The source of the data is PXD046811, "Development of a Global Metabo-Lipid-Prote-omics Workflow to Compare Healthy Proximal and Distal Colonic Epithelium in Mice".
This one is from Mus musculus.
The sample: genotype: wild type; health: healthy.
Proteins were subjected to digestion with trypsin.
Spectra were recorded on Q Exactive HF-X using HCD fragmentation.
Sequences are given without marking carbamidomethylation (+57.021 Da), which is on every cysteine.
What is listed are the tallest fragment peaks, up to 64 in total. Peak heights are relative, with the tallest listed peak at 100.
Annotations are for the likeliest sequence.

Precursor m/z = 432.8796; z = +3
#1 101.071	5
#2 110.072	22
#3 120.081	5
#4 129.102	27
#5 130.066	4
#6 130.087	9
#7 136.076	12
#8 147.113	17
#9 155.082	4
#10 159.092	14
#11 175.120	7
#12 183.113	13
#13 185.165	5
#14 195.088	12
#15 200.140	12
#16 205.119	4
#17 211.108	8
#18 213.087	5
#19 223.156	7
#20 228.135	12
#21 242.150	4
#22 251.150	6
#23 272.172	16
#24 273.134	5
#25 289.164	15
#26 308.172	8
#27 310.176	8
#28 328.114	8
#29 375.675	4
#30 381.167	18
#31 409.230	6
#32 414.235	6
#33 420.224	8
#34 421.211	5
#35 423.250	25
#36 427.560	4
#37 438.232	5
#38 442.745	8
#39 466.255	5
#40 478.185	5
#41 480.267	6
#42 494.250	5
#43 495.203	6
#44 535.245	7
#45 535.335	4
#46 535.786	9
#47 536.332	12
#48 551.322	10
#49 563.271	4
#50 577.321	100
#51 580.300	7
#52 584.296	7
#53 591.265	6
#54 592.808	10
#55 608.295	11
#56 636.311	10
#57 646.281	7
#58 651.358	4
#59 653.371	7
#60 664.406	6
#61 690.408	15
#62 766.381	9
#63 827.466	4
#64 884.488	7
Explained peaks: {"y1": 147.11, "y3": 420.22, "y4": 535.25, "y1-H2O": 129.10, "y1-NH3": 130.09, "y5-NH3": 646.28, "Q immonium": 101.07, "Y immonium": 136.08, "W immonium": 159.09}
Peptide: NYKDIQDSWK
Confidence: fairly high, 90%
Mods: none
Monoisotopic mass: 1295.6146 Da
Precursor error: +1.8 ppm
Intensity explained: 17%
Protein match: Alpha-N-acetylgalactosaminidase (Naga, Q9QWR8)
Protein positions: 214-223
Likely also present: LNWGHIPAHPR (3+), giving y1 175.12, b2 228.14, y2 272.17, y3 409.23, y4 480.27, y5 577.32, b5 608.30, y6 690.41, y7 827.47, y8 884.49